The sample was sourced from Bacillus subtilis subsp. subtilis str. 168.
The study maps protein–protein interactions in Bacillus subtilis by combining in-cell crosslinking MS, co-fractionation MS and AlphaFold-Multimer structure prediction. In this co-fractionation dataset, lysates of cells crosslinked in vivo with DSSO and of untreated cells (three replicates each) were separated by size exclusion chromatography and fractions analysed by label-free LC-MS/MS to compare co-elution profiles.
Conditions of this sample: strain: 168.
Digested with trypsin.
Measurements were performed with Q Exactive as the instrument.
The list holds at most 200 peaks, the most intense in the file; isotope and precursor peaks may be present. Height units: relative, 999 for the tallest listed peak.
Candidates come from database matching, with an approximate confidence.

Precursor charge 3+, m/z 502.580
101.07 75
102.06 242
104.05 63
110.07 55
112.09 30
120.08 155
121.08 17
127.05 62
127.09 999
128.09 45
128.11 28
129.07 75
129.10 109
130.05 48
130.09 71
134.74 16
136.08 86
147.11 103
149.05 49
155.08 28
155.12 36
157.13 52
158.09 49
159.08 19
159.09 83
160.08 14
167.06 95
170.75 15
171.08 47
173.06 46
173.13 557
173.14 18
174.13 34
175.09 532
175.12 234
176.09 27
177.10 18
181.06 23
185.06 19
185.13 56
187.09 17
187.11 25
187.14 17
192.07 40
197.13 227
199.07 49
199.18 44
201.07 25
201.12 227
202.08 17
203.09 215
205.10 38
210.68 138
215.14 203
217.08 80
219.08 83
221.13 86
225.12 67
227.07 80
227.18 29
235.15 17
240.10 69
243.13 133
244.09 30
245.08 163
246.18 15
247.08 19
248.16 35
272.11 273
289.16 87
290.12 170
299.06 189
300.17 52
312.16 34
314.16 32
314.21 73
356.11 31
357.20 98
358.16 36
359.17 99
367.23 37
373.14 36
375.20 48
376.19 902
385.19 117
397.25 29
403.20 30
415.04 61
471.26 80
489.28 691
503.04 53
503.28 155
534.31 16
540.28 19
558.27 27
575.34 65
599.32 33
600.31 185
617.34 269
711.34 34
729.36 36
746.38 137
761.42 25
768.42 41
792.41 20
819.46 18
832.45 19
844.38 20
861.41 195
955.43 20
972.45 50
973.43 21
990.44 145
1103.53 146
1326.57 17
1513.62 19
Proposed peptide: AMSILEDEQLSNR
Match probability: 99%
Modified residues: none
Formula: C61H104N18O24S
Share of listed intensity explained: 61%
Bond coverage: 11 of 12
Organism: Bacillus subtilis
Neutral mass: 1504.718 Da
Peaks accounted for: 101.07: imm. Q, 102.06: imm. E, 104.05: imm. M, 112.09: imm. R-NH3, 158.09: y1-NH3, 173.13: int. SI-CO, 174.13: int. SI-CO isotope, 175.09: a2, 175.12: y1, 176.09: a2 isotope, 199.18: int. IL-CO, 201.07: int. MS-H2O, 201.12: int. SI, 202.08: int. SN, 203.09: b2, 215.14: int. LE-CO, 217.08: int. ED-CO, 219.08: int. MS, 225.12: int. LE-H2O, 227.07: int. ED-H2O, 227.18: int. IL, 243.13: int. LE, 245.08: int. ED, 272.11: b3-H2O, 289.16: y2, 290.12: b3, 300.17: y5-H2O++, 314.21: int. SIL, 358.16: int. LED, 359.17: y3-NH3, 375.20: a4, 376.19: y3, 385.19: b4-H2O, 403.20: b4, 489.28: y4, 599.32: y5-H2O, 600.31: y5-NH3, 617.34: y5, 729.36: y6-NH3, 746.38: y6, 844.38: y7-NH3, 861.41: y7, 972.45: y8-H2O, 973.43: y8-NH3, 990.44: y8, 1103.53: y9